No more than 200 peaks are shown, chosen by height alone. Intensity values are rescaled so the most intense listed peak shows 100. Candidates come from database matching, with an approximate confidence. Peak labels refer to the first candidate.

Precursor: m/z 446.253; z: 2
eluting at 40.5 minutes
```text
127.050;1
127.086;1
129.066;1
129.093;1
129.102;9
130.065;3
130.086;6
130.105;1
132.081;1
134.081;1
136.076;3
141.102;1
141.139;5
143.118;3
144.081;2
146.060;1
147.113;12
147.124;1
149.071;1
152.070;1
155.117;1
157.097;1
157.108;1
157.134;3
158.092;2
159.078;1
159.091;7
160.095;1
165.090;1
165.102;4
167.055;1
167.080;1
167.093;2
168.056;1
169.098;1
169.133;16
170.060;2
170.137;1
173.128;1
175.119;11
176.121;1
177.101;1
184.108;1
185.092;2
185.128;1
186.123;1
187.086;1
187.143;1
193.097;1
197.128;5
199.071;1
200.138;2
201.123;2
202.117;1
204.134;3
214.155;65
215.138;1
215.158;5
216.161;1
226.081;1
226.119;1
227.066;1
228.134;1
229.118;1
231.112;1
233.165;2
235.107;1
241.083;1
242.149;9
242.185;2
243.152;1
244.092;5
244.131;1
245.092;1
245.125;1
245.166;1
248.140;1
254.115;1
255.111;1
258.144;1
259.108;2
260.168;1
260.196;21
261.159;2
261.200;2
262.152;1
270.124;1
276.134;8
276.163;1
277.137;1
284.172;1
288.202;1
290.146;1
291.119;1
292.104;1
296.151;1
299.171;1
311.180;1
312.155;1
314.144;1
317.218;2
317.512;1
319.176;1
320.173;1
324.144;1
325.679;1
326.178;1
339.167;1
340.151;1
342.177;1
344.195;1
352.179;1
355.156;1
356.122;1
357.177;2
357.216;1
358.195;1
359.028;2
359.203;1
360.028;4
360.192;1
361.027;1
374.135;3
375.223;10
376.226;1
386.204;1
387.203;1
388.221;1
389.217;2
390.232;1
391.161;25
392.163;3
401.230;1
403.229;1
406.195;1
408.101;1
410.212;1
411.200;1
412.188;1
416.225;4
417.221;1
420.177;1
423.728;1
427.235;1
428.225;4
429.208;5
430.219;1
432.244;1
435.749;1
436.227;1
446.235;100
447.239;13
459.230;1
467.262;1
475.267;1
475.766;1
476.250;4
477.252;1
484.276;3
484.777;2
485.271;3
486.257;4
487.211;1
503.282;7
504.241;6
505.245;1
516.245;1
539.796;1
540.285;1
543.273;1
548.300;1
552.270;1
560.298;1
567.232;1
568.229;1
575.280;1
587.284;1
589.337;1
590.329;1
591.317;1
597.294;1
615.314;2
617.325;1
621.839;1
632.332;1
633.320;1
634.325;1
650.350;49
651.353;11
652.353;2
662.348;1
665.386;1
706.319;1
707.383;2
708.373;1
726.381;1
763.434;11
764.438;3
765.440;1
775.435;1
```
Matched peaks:
147.113 y1
260.196 y2
375.223 y3
503.282 y4
650.350 y5
325.679 y5++
763.434 y6
129.066 b1
242.149 b2
389.217 b3
129.102 y1-H2O
130.086 y1-NH3
242.185 y2-H2O
357.216 y3-H2O
358.195 y3-NH3
485.271 y4-H2O
486.257 y4-NH3
633.320 y5-NH3
214.155 a2
201.123 int(DI-CO)
229.118 int(DI)
233.165 int(LF-CO)
244.092 int(QD)
248.140 int(FQ-CO)
261.159 int(LF)
276.134 int(FQ)
357.177 int(QDI)
391.161 int(FQD)
504.241 int(LFQD)
130.105 y1-H2O isotope
215.158 a2 isotope
216.161 a2 2nd isotope
243.152 b2 isotope
261.200 y2 isotope
277.137 int(FQ) isotope
326.178 y5++ isotope
376.226 y3 isotope
392.163 int(FQD) isotope
505.245 int(LFQD) isotope
634.325 y5-NH3 isotope
651.353 y5 isotope
652.353 y5 2nd isotope
764.438 y6 isotope
765.440 y6 2nd isotope
Candidates, best first: {"[+57.0215]-ALFQDIK": "85%", "another sequence or form": "15%"}
Modifications: carbamidomethylation on the N-terminus; Chemical formula: C41H66N10O12; Calculated mass: 890.4862 Da; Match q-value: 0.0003; Protein's organism: Homo sapiens; Neutral mass: 890.491 Da

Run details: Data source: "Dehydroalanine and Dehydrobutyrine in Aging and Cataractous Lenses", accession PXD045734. The specimen is from Homo sapiens. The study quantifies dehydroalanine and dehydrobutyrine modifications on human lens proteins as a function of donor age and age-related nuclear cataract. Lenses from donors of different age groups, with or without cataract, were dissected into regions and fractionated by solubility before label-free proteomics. Sample conditions: material: lens fiber cells; extract: urea-insoluble fraction; lens region: outer nucleus. The sample was digested using trypsin. Which instrument and fragmentation? Q Exactive and HCD.